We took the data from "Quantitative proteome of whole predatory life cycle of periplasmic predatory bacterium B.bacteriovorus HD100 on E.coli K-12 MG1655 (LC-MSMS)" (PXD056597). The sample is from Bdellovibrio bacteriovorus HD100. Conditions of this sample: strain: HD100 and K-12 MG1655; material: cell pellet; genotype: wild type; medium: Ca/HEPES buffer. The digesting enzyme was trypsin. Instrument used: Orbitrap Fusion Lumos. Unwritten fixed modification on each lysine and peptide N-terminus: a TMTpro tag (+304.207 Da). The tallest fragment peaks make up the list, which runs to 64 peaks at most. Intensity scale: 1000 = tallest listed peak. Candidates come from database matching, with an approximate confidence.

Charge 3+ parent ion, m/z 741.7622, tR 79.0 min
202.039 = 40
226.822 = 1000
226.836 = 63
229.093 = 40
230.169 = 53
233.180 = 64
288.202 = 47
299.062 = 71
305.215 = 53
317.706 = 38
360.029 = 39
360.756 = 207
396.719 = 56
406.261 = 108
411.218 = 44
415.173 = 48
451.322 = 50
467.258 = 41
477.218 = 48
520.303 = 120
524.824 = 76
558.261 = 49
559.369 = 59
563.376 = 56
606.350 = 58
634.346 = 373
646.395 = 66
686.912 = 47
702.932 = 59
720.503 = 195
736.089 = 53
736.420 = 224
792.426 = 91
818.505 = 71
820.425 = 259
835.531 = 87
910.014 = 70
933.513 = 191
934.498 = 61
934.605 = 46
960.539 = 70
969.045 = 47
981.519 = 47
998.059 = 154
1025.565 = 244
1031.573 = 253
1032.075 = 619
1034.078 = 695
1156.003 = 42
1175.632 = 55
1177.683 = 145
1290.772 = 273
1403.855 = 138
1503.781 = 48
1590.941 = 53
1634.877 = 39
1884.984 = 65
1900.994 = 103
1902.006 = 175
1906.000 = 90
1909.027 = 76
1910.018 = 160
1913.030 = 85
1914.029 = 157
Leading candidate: TNNWLLENVDKIR (high)
Mass error: -0.9 ppm
Intensity explained: 33%
Protein: Proline iminopeptidase (pip, Q6MHR0)
Species: Bdellovibrio bacteriovorus
Measured neutral mass: 2222.265 Da
Stretches of unproven order: I12-R13
Assigned peaks:
634.346: b3
1290.772: y8
820.425: b4
360.756: y3^2
720.503: y3
933.513: b5
1177.683: y7
1403.855: y9
520.303: b2
406.261: b1
792.426: a4
835.531: y4
524.824: y6^2
818.505: y4-NH3
606.350: a3
1175.632: b7
736.089: parent-NH3^3
305.215: tag ion
415.173: internal NNW
1503.781: b10
288.202: y2
934.605: y5